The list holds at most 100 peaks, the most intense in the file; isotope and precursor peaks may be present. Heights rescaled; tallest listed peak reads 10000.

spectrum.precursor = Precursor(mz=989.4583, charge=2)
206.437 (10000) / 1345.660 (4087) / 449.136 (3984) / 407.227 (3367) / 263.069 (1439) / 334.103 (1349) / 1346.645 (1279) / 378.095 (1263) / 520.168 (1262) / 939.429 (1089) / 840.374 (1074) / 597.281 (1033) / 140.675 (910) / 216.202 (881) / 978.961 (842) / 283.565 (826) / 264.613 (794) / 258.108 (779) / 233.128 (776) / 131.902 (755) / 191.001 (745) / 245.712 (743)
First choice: ADM(ox)DALPIQEENEVPYK, 90%
PTMs: oxidation on M3
Molecular formula: C85H132N20O32S
Precursor mass error: -0.8 ppm
Bond coverage: 5 of 16
Neutral mass: 1976.902 Da
Residues the ladder does not order: A1-M3, P7-V14, P15-K17
Labelled peaks:
407.227 → y3
1345.660 → y11
334.103 → b3
449.136 → b4
520.168 → b5
378.095 → internal-DM(ox)D
597.281 → internal-PIQEE

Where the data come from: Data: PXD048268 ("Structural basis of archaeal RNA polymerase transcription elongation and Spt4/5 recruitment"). Source species: Pyrococcus furiosus. Experimental condition: material: His-tag affinity eluate from cell lysate; genotype: His-tagged rpoD (RNA polymerase subunit D); treatment: pulldown bait: His-tagged RNA polymerase; time: 12 hours growth; medium: half-strength SME with yeast extract, peptone, pyruvate; setting: 95 °C, anaerobic. The enzyme used for digestion was trypsin. The spectra were recorded on Q Exactive HF.